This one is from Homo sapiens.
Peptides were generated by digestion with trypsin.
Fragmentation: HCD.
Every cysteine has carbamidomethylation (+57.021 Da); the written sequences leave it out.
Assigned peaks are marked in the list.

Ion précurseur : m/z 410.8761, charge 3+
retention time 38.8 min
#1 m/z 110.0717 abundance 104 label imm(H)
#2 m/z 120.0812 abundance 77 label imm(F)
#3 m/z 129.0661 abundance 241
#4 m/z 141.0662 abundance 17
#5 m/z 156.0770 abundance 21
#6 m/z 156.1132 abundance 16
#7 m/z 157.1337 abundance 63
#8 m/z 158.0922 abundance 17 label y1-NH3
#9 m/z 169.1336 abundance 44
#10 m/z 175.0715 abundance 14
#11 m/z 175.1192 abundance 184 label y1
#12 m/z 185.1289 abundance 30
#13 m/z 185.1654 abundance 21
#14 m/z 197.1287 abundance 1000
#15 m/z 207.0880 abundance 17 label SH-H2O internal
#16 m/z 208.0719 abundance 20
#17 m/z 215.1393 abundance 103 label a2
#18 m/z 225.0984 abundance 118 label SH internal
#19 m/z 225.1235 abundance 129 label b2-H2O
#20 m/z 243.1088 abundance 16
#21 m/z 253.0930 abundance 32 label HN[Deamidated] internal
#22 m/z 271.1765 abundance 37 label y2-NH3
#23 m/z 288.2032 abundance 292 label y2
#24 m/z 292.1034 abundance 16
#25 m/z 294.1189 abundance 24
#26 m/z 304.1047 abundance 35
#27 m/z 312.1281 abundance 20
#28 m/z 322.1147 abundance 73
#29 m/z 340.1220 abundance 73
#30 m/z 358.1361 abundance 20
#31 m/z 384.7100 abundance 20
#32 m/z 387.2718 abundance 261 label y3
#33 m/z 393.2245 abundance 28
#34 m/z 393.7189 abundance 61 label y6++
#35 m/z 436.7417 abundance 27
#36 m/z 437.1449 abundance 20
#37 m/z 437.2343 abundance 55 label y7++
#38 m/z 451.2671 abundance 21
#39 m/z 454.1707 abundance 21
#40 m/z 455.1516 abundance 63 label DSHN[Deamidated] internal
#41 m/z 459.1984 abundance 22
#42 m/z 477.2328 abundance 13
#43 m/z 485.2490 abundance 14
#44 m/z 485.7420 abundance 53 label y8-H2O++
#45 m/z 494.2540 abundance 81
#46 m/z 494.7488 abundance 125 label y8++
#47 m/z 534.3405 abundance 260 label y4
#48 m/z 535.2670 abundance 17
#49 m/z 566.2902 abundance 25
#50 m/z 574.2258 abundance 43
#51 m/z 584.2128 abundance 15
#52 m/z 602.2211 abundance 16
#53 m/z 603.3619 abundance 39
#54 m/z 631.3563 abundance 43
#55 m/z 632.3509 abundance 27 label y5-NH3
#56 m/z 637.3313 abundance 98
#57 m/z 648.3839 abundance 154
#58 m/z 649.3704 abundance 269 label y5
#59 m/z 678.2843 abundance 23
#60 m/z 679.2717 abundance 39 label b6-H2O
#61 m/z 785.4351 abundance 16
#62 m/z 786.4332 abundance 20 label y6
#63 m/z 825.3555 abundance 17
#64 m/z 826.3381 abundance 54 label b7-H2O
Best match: EIDSHN[Deamidated]FVIR
ID confidence: confident, 99%
PTMs: deamidation on N6
Formula: C54H83N15O18
Theoretical neutral mass: 1229.6041 Da
Error: +2.0 ppm
Matched intensity: 49%
Bond coverage: 8 of 9
Source protein: CMP-N-acetylneuraminate-poly-alpha-2,8-sialyltransferase (ST8SIA4, Q92187)
Neutral mass: 1229.606 Da
Order taken from the database: E1-I2